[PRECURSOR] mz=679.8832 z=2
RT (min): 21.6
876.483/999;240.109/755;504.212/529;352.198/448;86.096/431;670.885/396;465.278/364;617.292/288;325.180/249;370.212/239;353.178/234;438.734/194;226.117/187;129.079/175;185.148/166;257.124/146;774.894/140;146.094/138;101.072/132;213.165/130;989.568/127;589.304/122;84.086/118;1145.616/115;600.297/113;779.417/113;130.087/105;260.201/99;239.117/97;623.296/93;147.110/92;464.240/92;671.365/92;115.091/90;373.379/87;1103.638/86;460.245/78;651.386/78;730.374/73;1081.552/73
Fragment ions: 86.096 imm(L/I), 101.072 a1, 130.087 y1-17, 147.110 y1, 226.117 internal-PQ, 239.117 b2-18, 257.124 b2, 260.201 y2, 352.198 b3-18, 353.178 b3-17, 370.212 b3, 438.734 y7^2, 465.278 b4-18, 504.212 internal-PQYD, 617.292 internal-PQYDI, 651.386 y5, 670.885 precursor-18^2, 671.365 precursor-17^2, 730.374 internal-PQYDIL, 779.417 y6, 876.483 y7, 989.568 y8, 1081.552 b9-18
ID: QQLLPQYDILK 99%
Formula: C63H103N15O18 | Monoisotopic mass: 1357.7606 Da | Precursor error: -6.4 ppm | Bond coverage: 7 of 10 | Source protein: GILT-like protein 1 (552600, A0A7M7R9F4) | Taxon: Apis mellifera | Measured neutral mass: 1357.752 Da | Order not fixed by the main ion series: Y7-I9

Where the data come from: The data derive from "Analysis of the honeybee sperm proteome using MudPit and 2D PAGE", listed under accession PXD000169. The biological source of the sample is Apis mellifera. The sample: material: sperm; time: adult male, 2-3 weeks after emergence; method: MudPIT, strong cation exchange then C18, Agilent QTOF. Proteins were subjected to digestion with trypsin.